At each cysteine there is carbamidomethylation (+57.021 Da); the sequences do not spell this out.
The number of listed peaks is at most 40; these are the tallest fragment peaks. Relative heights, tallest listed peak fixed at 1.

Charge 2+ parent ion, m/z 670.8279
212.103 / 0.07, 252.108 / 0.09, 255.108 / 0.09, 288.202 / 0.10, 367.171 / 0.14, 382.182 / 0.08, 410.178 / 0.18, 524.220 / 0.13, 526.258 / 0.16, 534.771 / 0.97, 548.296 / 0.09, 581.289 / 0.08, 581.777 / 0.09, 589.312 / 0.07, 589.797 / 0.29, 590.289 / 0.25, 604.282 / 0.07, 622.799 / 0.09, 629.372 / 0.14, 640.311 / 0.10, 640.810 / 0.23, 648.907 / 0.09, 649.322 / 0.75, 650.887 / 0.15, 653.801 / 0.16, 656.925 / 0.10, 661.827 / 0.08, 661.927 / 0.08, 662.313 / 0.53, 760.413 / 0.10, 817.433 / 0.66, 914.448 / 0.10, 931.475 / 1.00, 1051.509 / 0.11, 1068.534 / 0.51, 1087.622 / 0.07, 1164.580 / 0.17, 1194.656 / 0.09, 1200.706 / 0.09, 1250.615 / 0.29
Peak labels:
mz,ion
288.202,y2
629.372,y5
760.413,y6
817.433,y7
931.475,y8
1068.534,y9
534.771,y9 2+
410.178,b3
524.220,b4
914.448,y8-NH3
1051.509,y9-NH3
526.258,y9-NH3 2+
590.289,y10-NH3 2+
255.108,b2-H2O
382.182,a3
661.827,precursor-H2O 2+
662.313,precursor-NH3 2+
252.108,int. HN
ID: (carb)-TQHNGMNNIIR
How sure: very strong
Modifications: carbamylation on the N-terminus | Theoretical neutral mass: 1339.6415 Da | Taxon: Homo sapiens | Neutral mass: 1339.641 Da | Residues the ladder does not order: T1-Q2, N7-I9, I10-R11

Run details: Biological source: Homo sapiens. Sample details: strain: BT-474; material: cultured breast cancer cells; extract: full proteome, hydrophilic strong anion exchange fractionation; fraction: 1. Enzyme: trypsin. Fragmentation: HCD.